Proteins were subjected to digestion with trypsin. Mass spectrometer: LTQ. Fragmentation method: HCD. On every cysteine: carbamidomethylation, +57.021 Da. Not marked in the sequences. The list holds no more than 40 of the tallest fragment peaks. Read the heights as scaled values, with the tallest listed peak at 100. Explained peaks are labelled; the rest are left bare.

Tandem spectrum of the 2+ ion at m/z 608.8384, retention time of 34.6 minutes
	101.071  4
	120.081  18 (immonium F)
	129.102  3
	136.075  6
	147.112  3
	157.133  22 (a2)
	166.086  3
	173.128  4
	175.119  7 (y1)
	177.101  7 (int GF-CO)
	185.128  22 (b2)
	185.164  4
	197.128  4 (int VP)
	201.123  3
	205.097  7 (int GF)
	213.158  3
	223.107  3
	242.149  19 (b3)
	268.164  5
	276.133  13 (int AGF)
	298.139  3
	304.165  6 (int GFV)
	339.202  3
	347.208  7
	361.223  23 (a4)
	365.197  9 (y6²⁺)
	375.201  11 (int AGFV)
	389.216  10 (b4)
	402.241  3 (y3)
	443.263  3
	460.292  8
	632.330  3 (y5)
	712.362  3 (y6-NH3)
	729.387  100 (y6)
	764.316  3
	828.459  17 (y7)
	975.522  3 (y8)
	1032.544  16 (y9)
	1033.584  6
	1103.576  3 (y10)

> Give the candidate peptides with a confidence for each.
- LAGFVPTENLR: near certain

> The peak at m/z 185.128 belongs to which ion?
The ion at m/z 185.128 is b2, corresponding to the first 2 residues (LA), charge 1+.

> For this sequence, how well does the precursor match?
That is an error of +0.9 ppm, since the calculated m/z is 608.8379.